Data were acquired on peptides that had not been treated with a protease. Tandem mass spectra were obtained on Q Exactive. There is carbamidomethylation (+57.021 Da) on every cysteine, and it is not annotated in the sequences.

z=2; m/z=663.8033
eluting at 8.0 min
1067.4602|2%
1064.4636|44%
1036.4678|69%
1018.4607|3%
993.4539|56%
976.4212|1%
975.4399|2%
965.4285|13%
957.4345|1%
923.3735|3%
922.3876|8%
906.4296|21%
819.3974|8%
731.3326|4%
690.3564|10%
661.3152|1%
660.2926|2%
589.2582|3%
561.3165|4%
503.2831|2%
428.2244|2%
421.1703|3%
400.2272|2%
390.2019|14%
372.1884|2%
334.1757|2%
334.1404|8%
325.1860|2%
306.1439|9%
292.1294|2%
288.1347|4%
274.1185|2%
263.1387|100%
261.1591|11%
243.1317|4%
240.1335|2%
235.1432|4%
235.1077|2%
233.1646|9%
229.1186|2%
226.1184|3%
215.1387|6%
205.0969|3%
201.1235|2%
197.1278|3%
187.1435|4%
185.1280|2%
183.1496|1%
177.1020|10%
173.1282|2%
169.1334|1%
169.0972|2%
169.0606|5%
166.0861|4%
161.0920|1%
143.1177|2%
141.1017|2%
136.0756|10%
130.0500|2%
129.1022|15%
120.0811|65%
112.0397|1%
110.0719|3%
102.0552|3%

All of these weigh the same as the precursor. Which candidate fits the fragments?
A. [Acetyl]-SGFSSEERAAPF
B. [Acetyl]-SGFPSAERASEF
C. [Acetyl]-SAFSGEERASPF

Answer: A
Count of matched b and y ions: 13 for A, 5 for B and 4 for C.

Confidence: 99%
Explained peaks: {"a1": 102.0552, "Imm-F": 120.0811, "b1": 130.0500, "internal AP-CO": 141.1017, "y1": 166.0861, "b2-H2O": 169.0606, "internal AP": 169.0972, "internal GF-CO": 177.1020, "internal GF": 205.0969, "internal FS": 235.1077, "internal AAP": 240.1335, "y2": 263.1387, "internal GFS-H2O": 274.1185, "internal GFS": 292.1294, "a3": 306.1439, "b3": 334.1404, "y3": 334.1757, "b4": 421.1703, "internal ERAA": 428.2244, "y5": 561.3165, "y6": 690.3564, "y7": 819.3974, "y8": 906.4296, "b8": 922.3876, "y9": 993.4539, "a10": 1036.4678, "b10": 1064.4636}